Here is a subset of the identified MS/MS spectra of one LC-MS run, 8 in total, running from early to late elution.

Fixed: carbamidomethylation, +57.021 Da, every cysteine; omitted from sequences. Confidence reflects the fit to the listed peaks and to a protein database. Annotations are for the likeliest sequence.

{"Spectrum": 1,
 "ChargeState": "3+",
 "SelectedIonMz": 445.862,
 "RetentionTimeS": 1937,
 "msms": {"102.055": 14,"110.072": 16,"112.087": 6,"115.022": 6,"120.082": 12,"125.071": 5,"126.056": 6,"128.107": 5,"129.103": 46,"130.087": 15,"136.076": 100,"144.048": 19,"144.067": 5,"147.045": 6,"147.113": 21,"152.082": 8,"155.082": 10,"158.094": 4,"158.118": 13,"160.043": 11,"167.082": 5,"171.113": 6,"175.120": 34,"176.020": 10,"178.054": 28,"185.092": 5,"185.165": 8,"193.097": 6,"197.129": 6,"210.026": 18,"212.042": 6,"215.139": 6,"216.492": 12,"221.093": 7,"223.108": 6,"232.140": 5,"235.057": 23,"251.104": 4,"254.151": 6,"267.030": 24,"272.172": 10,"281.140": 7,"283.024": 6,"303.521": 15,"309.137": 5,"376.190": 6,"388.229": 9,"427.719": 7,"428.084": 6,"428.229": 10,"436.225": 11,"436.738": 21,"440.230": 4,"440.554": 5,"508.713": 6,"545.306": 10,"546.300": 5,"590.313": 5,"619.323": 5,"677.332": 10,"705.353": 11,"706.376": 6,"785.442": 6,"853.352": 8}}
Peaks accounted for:
147.113: y1 +K
853.352: y7
508.713: y8++ +Y
221.093: b2 +YG
129.103: y1-H2O
130.087: y1-NH3
193.097: a2
110.072: H immonium
136.076: Y immonium
Matches:
1. YGVYSDYGM(+15.99)HK, probability 90%

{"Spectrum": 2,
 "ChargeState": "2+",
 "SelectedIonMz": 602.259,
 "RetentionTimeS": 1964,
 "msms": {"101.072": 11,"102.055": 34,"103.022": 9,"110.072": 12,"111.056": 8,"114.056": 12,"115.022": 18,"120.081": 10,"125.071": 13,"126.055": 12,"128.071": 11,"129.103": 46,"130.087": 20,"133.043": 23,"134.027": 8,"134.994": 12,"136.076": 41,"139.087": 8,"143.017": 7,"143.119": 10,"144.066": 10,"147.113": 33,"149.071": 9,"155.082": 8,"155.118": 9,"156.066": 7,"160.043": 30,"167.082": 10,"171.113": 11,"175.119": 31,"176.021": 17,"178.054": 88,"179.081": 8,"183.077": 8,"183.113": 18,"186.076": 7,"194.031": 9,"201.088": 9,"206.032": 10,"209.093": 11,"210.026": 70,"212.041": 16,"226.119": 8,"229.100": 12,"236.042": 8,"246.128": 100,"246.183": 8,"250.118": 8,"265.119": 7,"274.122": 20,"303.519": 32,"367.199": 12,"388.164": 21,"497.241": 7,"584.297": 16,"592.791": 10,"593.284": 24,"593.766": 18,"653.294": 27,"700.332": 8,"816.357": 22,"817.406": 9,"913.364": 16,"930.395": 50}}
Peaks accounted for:
147.113: y1 +K
367.199: y3 +GY
653.294: y6 +GND
816.357: y7 +Y
930.395: y8 +N
274.122: b2 +CL
388.164: b3 +N
129.103: y1-H2O
130.087: y1-NH3
913.364: y8-NH3
133.043: a1
246.128: a2
136.076: Y immonium
Matches:
1. CLNYGNDGYK, probability 99%

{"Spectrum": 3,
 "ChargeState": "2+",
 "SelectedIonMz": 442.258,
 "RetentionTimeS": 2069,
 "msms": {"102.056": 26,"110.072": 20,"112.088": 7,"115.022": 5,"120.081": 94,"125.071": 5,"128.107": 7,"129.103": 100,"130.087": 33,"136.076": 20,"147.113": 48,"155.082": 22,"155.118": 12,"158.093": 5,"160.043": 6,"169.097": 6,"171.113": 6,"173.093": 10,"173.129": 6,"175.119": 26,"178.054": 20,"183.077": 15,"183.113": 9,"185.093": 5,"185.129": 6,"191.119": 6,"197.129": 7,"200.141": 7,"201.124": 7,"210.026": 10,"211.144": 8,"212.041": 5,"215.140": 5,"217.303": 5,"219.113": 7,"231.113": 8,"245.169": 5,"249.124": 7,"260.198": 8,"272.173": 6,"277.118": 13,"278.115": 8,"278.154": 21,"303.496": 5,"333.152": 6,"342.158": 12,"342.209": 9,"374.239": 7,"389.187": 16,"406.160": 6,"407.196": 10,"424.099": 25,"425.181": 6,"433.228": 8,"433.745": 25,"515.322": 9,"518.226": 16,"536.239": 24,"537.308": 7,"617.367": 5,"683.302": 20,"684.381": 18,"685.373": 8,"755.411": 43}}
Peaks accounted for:
147.113: y1 +K
260.198: y2 +L
374.239: y3 +N
537.308: y4 +Y
684.381: y5 +F
755.411: y6 +A
200.141: b2 +KA
129.103: y1-H2O
130.087: y1-NH3
183.113: b2-NH3
433.745: prec-NH3++
425.181: internal FYN
120.081: F immonium
136.076: Y immonium
Matches:
1. KAFYNLK, probability 99%

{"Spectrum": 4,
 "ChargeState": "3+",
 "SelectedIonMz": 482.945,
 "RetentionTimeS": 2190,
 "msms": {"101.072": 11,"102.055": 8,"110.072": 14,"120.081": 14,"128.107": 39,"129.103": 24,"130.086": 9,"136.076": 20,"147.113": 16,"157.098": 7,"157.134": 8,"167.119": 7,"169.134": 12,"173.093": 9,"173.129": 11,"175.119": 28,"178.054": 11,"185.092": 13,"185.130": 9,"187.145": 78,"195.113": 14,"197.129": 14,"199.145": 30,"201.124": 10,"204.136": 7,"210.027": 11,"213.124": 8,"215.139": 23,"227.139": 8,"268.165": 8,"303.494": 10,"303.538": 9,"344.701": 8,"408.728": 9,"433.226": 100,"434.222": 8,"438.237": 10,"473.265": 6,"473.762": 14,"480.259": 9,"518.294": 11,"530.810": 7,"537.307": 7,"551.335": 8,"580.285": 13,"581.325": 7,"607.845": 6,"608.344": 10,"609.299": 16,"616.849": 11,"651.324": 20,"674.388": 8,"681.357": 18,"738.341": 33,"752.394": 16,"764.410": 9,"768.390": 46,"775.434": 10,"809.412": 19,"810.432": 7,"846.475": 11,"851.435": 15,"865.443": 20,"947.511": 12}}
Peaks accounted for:
147.113: y1 +K
674.388: y6
775.434: y7 +T
846.475: y8 +A
947.511: y9 +T
530.810: y10++ +L
581.325: y11++ +T
616.849: y12++ +A
215.139: b2 +TL
129.103: y1-H2O
130.086: y1-NH3
607.845: y12-H2O++
608.344: y12-NH3++
197.129: b2-H2O
268.165: b3-H2O
187.145: a2
101.072: Q immonium
Matches:
1. TLATLTATGQDKVK, probability 99%
Likely also present: LSIAYQNR [z=2] - y1 175.119, b2 201.124, y4 580.285, y5 651.324, y6 764.410, y7 851.435

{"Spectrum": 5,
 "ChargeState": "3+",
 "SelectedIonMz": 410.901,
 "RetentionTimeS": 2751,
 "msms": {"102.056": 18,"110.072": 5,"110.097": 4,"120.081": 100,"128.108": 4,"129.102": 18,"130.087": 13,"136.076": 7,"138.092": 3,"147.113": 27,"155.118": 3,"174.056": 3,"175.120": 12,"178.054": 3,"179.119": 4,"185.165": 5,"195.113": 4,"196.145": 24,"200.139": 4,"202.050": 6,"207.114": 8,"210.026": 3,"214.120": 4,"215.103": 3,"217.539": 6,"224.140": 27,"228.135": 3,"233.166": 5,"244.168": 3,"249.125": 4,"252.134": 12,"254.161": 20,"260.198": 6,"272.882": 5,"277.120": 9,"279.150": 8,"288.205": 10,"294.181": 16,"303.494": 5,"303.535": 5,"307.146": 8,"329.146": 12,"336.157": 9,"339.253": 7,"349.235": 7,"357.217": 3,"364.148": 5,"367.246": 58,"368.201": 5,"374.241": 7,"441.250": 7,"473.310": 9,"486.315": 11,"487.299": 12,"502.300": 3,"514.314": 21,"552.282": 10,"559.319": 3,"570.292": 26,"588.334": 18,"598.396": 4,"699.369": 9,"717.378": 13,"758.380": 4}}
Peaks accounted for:
147.113: y1 +K
260.198: y2 +I
374.241: y3 +N
473.310: y4 +V
588.334: y5 +D
717.378: y6 +E
254.161: b2 +RP
367.246: b3 +L
514.314: b4 +F
758.380: b6 +ED
129.102: y1-H2O
130.087: y1-NH3
357.217: y3-NH3
699.369: y6-H2O
349.235: b3-H2O
175.120: b3-H2O++
339.253: a3
200.139: internal NI-CO
214.120: internal VN
215.103: internal DV
228.135: internal NI
249.125: internal FE-CO
277.120: internal FE
329.146: internal DVN
102.056: E immonium
120.081: F immonium
Matches:
1. RPLFEDVNIK, probability 99%

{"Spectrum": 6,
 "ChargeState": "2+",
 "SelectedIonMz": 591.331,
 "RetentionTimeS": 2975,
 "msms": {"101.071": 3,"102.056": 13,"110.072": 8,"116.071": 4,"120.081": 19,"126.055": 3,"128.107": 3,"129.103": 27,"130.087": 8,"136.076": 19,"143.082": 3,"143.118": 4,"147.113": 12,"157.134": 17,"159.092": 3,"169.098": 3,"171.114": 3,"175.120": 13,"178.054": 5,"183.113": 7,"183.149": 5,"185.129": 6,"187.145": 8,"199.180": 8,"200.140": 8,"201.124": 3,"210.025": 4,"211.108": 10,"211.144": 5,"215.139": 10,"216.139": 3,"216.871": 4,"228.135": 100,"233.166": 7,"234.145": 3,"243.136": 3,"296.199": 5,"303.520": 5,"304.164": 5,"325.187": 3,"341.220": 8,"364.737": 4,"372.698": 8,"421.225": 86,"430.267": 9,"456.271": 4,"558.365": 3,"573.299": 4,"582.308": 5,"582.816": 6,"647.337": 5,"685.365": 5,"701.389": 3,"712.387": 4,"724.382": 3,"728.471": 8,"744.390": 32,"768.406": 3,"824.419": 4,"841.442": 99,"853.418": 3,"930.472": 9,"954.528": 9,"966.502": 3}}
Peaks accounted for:
175.120: y1 +R
304.164: y2 +E
647.337: y5 +LTE
744.390: y6 +P
372.698: y6++
841.442: y7 +P
421.225: y7++
954.528: y8 +I
228.135: b2 +LN
341.220: b3 +I
824.419: y7-NH3
211.108: b2-NH3
200.140: a2
582.816: prec-NH3++
183.149: internal IP-CO
187.145: internal LT-CO
211.144: internal IP
215.139: internal LT
325.187: internal NIP
102.056: E immonium
Matches:
1. LNIPPLTEER, probability 99%

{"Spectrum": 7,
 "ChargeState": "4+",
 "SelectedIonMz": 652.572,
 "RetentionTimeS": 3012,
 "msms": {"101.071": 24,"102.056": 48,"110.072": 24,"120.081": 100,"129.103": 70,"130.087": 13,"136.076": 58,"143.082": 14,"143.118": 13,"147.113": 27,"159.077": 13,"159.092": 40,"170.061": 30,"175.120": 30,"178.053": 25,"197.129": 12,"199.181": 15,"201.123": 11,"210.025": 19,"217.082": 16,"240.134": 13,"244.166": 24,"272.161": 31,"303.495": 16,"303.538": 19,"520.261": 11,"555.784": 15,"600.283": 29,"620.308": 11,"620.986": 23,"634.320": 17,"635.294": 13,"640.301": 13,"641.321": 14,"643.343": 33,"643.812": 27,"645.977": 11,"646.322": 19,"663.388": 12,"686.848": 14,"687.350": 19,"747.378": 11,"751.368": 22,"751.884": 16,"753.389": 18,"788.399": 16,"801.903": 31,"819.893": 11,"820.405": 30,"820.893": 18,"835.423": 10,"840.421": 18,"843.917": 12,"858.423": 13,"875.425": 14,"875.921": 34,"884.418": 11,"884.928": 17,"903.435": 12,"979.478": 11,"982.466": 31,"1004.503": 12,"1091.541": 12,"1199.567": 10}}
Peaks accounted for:
147.113: y1 +K
244.166: y2 +P
982.466: y8
555.784: y9++ +K
686.848: y11++ +YV
751.368: y12++ +E
801.903: y13++ +T
875.425: y14++ +F
159.077: b2 +TG
272.161: b3 +L
858.423: b8
129.103: y1-H2O
130.087: y1-NH3
840.421: b8-H2O
101.071: Q immonium
102.056: E immonium
110.072: H immonium
120.081: F immonium
136.076: Y immonium
687.350: y11++ isotope
Matches:
1. TGLLTDEQFTEYVKPEDM(+15.99)IHPK, probability 90%

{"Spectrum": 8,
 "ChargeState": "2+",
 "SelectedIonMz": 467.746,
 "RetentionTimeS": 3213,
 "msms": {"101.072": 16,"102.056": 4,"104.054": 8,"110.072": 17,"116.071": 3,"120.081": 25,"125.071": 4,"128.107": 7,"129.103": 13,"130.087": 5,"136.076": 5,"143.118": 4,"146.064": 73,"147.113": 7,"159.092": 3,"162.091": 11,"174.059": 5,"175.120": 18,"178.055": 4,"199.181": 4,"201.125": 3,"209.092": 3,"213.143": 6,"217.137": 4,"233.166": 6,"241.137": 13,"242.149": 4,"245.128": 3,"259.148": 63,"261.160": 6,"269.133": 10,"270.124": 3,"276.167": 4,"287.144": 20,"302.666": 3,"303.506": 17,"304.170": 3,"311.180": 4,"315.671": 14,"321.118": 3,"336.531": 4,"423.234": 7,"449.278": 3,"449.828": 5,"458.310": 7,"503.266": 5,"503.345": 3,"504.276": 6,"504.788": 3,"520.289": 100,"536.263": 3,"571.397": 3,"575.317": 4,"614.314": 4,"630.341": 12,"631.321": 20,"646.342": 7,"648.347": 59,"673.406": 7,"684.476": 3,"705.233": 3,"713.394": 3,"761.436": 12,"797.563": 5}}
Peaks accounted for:
175.120: y1 +R
276.167: y2 +T
423.234: y3 +F
520.289: y4 +P
648.347: y5 +Q
761.436: y6 +I
174.059: b1 +(+42.01)-M
287.144: b2 +I
503.266: y4-NH3
630.341: y5-H2O
631.321: y5-NH3
315.671: y5-H2O++
269.133: b2-H2O
146.064: a1
259.148: a2
242.149: internal IQ
245.128: internal PF
101.072: Q immonium
104.054: M immonium
120.081: F immonium
Matches:
1. (+42.01)-MIQPFTR, probability 99%
Likely also present: LGHNNIGTEHILLGLIR [z=4] - y4 458.310, y5 571.397, y6 684.476, y7 797.563

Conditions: Derived from Cohnella sp. Conditions of this sample: strain: 56 VKM B-36720; genome: JAZDQE000000000; material: culture supernatant (secretome); extract: in-gel tryptic digest. Cleavage enzyme: trypsin. Peptides were fragmented with HCD and the spectra were recorded on Q Exactive HF.